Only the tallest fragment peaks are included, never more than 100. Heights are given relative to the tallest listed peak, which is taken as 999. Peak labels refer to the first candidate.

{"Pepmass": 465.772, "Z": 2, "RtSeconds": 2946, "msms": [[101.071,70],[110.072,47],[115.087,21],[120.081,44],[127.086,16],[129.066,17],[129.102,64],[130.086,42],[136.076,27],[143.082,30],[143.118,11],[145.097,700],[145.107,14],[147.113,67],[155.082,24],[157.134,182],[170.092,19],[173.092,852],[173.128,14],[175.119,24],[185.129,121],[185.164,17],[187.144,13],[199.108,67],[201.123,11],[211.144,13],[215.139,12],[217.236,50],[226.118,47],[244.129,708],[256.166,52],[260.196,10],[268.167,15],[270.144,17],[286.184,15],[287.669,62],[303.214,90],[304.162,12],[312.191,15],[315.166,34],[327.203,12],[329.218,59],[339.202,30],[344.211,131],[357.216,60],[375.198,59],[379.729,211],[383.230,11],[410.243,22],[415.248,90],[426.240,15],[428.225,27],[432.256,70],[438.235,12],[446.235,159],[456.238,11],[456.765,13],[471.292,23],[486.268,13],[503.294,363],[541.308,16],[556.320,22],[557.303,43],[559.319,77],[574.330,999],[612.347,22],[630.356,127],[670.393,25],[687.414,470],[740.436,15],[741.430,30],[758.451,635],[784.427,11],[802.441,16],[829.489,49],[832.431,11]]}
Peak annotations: 147.113 y1 +K, 303.214 y2 +R, 432.256 y3 +E, 503.294 y4 +A, 574.330 y5 +A, 287.669 y5++, 687.414 y6 +L, 344.211 y6++, 758.451 y7 +A, 379.729 y7++, 829.489 y8 +A, 415.248 y8++, 173.092 b2 +TA, 244.129 b3 +A, 357.216 b4 +L, 784.427 b8, 129.102 y1-H2O, 130.086 y1-NH3, 286.184 y2-NH3, 486.268 y4-NH3, 556.320 y5-H2O, 557.303 y5-NH3, 670.393 y6-NH3, 740.436 y7-H2O, 741.430 y7-NH3, 155.082 b2-H2O, 226.118 b3-H2O, 339.202 b4-H2O, 410.243 b5-H2O, 145.097 a2, 329.218 a4, 456.765 prec-H2O++, 115.087 AA-CO internal, 143.082 AA internal, 157.134 AL-CO internal, 185.129 AL internal, 256.166 AAL internal, 327.203 AALA internal, 428.225 AAER internal
Ranking:
1. TAALAAERK (0.99)
Modifications: none | Chemical formula: C39H71N13O13 | Backbone bonds with an ion: 8 of 8 | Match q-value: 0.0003 | Protein: Dynamin-1 (Dnm1, P39053) | Protein positions: 249-257 | Species: Mus musculus | Observed mass: 929.529 Da | Cleavage: one end was not made by the enzyme | Order not shown by the fragments: none

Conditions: In terms of species, the sample is from Mus musculus. Protease for the digest: trypsin. Measured on Q Exactive HF (HCD).